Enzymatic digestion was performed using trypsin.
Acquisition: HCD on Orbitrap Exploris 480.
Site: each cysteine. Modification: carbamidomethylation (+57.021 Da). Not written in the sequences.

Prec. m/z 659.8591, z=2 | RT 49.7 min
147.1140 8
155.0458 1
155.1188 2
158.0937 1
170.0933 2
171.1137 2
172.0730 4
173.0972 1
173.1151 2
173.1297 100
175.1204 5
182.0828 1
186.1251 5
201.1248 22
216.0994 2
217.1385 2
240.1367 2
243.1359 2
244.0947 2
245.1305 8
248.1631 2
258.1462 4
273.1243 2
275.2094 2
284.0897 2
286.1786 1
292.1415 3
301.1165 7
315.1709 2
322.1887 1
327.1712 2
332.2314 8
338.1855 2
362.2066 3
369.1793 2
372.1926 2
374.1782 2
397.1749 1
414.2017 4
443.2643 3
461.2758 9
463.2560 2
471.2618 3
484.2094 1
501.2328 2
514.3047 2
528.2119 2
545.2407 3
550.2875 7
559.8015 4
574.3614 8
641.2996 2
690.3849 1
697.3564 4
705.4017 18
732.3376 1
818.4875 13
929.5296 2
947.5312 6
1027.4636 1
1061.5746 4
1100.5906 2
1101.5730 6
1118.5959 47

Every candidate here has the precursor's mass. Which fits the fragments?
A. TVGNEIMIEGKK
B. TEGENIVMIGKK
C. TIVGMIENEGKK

(A)
The b and y ion matches total 15 for A, 3 for B and 4 for C.

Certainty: firm, 99%
Fragment matches: y1 at 147.1140; y2 at 275.2094; y3 at 332.2314; y4 at 461.2758; y5 at 574.3614; y6 at 705.4017; y7 at 818.4875; y8 at 947.5312; y9 at 1061.5746; y10 at 1118.5959; y10++ at 559.8015; b2 at 201.1248; b3 at 258.1462; b4 at 372.1926; b5 at 501.2328; y4-H2O at 443.2643; y10-H2O at 1100.5906; y10-NH3 at 1101.5730; b3-H2O at 240.1367; b5-NH3 at 484.2094; a2 at 173.1297; GN internal at 172.0730; GK internal at 186.1251; NE-CO internal at 216.0994; EI internal at 243.1359; NE internal at 244.0947; GNE internal at 301.1165; EGK internal at 315.1709; EIM internal at 374.1782; GNEI internal at 414.2017